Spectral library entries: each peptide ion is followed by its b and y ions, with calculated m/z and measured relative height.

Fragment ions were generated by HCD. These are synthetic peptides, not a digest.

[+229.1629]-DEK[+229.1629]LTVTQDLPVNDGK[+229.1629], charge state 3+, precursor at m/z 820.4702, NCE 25
(345.197 3) "b1"; (376.276 3) "y1"; (429.748 30) "y6++"; (433.297 26) "y2"; (472.794 2) "b4++"; (474.240 1) "b2"
(486.290 4) "y7++"; (523.318 5) "b5++"; (548.324 6) "y3"; (572.853 13) "b6++"; (623.376 7) "b7++"; (658.356 2) "y10++"
(662.367 16) "y4"; (687.406 12) "b8++"; (744.919 75) "b9++"; (761.435 6) "y5"; (801.461 100) "b10++"; (849.988 6) "b11++"
(858.488 73) "y6"; (899.522 9) "b12++"; (944.582 1) "b4"; (956.543 4) "b13++"; (971.572 17) "y7"; (993.585 2) "y14++"
(1014.057 17) "b14++"; (1042.567 1) "b15++"; (1058.107 3) "y15++"; (1086.599 5) "y8"; (1144.698 4) "b6"; (1214.658 3) "y9"
(1245.745 1) "b7"; (1315.706 4) "y10"; (1488.831 3) "b9"; (1601.915 7) "b10"

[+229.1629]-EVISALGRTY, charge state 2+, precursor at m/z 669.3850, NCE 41
(182.081 16) "y1"; (283.129 24) "y2"; (359.213 94) "b1"; (439.230 7) "y3"; (458.281 81) "b2"; (496.251 12) "y4"
(528.324 18) "b8++"; (571.365 56) "b3"; (578.848 7) "b9++"; (609.336 9) "y5"; (658.397 84) "b4"; (680.373 9) "y6"
(729.434 100) "b5"; (767.405 42) "y7"; (842.518 31) "b6"; (880.489 37) "y8"; (899.540 23) "b7"; (979.557 56) "y9"

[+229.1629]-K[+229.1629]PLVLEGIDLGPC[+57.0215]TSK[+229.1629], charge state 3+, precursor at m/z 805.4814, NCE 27
(376.276 7) "y1"; (411.223 50) "y5++"; (439.734 27) "y6++"; (448.820 10) "b4++"; (463.308 13) "y2"; (496.276 10) "y7++"
(505.362 10) "b5++"; (553.789 7) "y8++"; (564.355 13) "y3"; (569.884 23) "b6++"; (587.428 7) "b1"; (598.394 27) "b7++"
(654.936 33) "b8++"; (712.450 100) "b9++"; (724.386 7) "y4"; (768.992 70) "b10++"; (797.503 70) "b11++"; (821.439 43) "y5"
(878.460 53) "y6"; (991.544 10) "y7"; (1106.571 13) "y8"; (1276.677 3) "y10"; (1423.892 3) "b9"; (1536.977 3) "b10"
(1593.998 7) "b11"

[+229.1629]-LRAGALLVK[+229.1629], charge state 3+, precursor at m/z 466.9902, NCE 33
(238.176 3) "y2++"; (250.181 9) "b2++"; (285.700 2) "b3++"; (314.211 5) "b4++"; (343.254 2) "b1"; (349.729 10) "b5++"
(376.276 75) "y1"; (406.271 19) "b6++"; (462.813 45) "b7++"; (475.344 100) "y2"; (512.347 19) "b8++"; (588.428 49) "y3"
(698.451 6) "b5"; (701.512 8) "y4"; (772.549 4) "y5"; (811.535 11) "b6"; (829.571 2) "y6"; (900.608 3) "y7"
(924.619 10) "b7"; (1023.688 7) "b8"

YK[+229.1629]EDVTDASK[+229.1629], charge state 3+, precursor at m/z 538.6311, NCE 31
(261.168 2) "b2++"; (267.676 1) "y3++"; (325.689 6) "b3++"; (375.713 4) "y5++"; (376.276 42) "y1"; (383.203 35) "b4++"
(432.737 10) "b5++"; (463.308 100) "y2"; (483.261 10) "b6++"; (521.328 32) "b2"; (534.345 80) "y3"; (540.774 7) "b7++"
(576.293 2) "b8++"; (619.809 2) "b9++"; (649.372 82) "y4"; (650.371 48) "b3"; (725.911 1) "y9++"; (750.419 72) "y5"
(765.398 72) "b4"; (849.488 6) "y6"; (864.466 25) "b5"; (964.515 2) "y7"; (965.514 5) "b6"; (1080.541 3) "b7"

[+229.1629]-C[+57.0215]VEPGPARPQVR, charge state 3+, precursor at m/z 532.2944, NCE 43
(175.119 42) "y1"; (250.153 1) "y4++"; (274.187 3) "y2"; (390.201 51) "b1"; (402.246 3) "y3"; (412.248 4) "y7++"
(440.759 3) "y8++"; (489.286 100) "y9++"; (499.299 39) "y4"; (548.792 3) "b8++"; (553.807 2) "y10++"; (603.341 5) "y11++"
(618.312 50) "b3"; (661.348 8) "b10++"; (715.365 3) "b4"; (772.386 14) "b5"; (977.564 4) "y9"

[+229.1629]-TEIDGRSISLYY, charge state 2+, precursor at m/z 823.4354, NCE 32
(182.081 4) "y1"; (331.218 7) "b1"; (345.145 13) "y2"; (451.251 10) "b6++"; (460.260 21) "b2"; (494.767 7) "b7++"
(551.309 4) "b8++"; (573.345 12) "b3"; (594.825 17) "b9++"; (651.367 32) "b10++"; (688.371 79) "b4"; (732.898 52) "b11++"
(745.393 3) "b5"; (958.499 100) "y8"; (1073.526 13) "y9"; (1101.610 4) "b8"; (1186.610 18) "y10"; (1188.642 6) "b9"
(1301.726 10) "b10"; (1315.653 17) "y11"